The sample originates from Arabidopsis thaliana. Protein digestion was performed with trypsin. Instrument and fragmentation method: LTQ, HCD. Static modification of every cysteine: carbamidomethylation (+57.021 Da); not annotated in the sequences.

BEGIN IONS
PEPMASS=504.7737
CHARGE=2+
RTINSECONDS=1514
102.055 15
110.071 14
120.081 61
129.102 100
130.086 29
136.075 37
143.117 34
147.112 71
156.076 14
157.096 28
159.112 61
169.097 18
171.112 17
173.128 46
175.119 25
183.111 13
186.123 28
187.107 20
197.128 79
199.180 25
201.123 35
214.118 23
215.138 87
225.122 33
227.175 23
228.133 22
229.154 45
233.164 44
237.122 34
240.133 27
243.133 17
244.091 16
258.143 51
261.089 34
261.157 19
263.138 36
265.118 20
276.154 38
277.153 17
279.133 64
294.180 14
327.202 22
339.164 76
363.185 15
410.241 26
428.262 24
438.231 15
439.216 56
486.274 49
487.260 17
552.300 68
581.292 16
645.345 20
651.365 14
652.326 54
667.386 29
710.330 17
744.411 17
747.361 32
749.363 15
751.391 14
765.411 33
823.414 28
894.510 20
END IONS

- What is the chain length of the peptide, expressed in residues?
  The peptide has 10 residues.

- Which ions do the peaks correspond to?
  y1 (147.112), y3 (363.185), y5 (581.292), y6 (652.326), y7 (751.391), b2 (157.096), b3 (258.143), y1-NH3 (130.086), b3-H2O (240.133), b5-H2O (410.241), a2 (129.102), immonium F (120.081)

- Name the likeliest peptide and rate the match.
  GVTVAAFTDK
Conf.: 0.95
Another precursor seems to contribute: ELNVLYEK [z=2] - b2 (243.133), y2 (276.154), y3 (439.216), y4 (552.300), y5 (651.365), y6 (765.411)